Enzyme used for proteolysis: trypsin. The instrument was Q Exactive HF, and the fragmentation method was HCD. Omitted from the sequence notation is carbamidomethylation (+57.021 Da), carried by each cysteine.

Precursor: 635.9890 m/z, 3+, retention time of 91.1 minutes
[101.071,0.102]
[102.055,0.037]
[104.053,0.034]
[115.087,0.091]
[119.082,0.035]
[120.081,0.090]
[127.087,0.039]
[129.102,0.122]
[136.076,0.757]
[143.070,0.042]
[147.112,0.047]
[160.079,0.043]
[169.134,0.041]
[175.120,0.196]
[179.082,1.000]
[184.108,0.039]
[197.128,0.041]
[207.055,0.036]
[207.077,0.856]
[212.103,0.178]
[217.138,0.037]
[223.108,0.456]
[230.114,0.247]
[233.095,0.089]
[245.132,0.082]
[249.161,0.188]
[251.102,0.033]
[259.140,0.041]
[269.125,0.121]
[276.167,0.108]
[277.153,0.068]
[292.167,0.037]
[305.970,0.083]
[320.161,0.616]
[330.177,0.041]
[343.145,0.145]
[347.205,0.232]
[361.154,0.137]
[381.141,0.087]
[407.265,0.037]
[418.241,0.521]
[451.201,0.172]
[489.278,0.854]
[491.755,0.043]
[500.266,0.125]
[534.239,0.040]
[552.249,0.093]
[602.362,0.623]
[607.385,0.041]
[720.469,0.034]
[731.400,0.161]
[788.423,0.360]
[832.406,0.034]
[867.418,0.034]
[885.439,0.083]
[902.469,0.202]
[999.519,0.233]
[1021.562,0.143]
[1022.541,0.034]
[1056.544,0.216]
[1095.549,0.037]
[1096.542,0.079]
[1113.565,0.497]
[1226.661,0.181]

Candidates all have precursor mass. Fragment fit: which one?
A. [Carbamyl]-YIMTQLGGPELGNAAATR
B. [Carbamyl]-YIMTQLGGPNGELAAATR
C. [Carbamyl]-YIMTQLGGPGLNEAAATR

B
Tally of matched b and y ions: 15 for A, 17 for B and 15 for C.

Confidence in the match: good
Fragment matches: a1 at 179.08; b1 at 207.08; y5 at 489.28; imm Y at 136.08; y6 at 602.36; b2 at 320.16; y4 at 418.24; y12 at 1113.57; y8 at 788.42; int(TQ) at 230.11; y10 at 999.52; y3 at 347.21; y11 at 1056.54; y9 at 902.47; y1 at 175.12; int(PN) at 212.10; b3 at 451.20; y7 at 731.40; int(MTQ-H2O) at 343.15; int(MTQ) at 361.15; y10²⁺ at 500.27; int(GPN) at 269.13; y2 at 276.17; imm Q at 101.07; b4 at 552.25; int(MT) at 233.10; y9-NH3 at 885.44; int(IM) at 245.13; y12-NH3 at 1096.54; y10-NH3²⁺ at 491.76; y2-NH3 at 259.14; y3-NH3 at 330.18; b4-H2O at 534.24; int(PN-CO) at 184.11; a2 at 292.17; int(IM-CO) at 217.14; imm E at 102.06; y12-H2O at 1095.55; b7-H2O at 832.41; imm M at 104.05